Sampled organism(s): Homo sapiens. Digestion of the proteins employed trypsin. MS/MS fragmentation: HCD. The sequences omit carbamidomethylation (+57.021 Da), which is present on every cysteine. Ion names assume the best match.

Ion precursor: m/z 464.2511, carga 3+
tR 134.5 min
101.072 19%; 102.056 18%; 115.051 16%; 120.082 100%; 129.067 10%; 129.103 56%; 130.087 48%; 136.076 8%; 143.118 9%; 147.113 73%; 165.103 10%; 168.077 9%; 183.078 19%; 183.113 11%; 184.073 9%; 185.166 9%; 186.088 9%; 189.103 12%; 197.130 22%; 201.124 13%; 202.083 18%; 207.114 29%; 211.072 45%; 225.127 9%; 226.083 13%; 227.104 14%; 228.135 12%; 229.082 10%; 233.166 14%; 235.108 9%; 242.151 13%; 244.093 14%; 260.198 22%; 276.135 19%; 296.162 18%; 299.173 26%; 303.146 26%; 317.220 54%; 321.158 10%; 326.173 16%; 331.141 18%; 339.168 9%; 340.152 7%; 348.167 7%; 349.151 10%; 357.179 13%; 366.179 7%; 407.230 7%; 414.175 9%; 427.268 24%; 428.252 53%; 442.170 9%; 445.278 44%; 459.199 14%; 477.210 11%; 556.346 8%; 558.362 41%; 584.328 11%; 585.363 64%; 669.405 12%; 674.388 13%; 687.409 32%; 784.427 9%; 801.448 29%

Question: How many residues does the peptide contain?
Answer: Its length is 13 residues.

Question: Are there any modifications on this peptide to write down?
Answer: Nope.

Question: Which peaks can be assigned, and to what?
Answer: y1 = 147.113; y2 = 260.198; y3 = 317.220; y4 = 445.278; y5 = 558.362; y6 = 687.409; y7 = 801.448; b2 = 115.051; b3 = 202.083; b4 = 349.151; b5 = 477.210; y1-H2O = 129.103; y1-NH3 = 130.087; y4-H2O = 427.268; y4-NH3 = 428.252; y7-NH3 = 784.427; b3-H2O = 184.073; b4-H2O = 331.141; b5-H2O = 459.199; a4 = 321.158; int QG = 186.088; int SF-CO = 207.114; int NE-H2O = 226.083; int LN = 228.135; int SF = 235.108; int QL = 242.151; int NE = 244.093; int FQ = 276.135; int LQG = 299.173; int LNE-H2O = 339.168; int LNE = 357.179; imm. Q = 101.072; imm. E = 102.056; imm. F = 120.082

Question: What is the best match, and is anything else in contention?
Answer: {"GGSFQLNELQGLK": "99%"}

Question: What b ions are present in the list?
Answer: b2, b3, b4 and b5.

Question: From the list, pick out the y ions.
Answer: y1, y2, y3, y4, y5, y6 and y7.

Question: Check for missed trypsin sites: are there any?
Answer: The peptide contains none.

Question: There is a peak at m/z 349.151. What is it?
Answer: The ion b4 gives the peak at m/z 349.151; it corresponds to the first 4 residues (GGSF), charge 1+.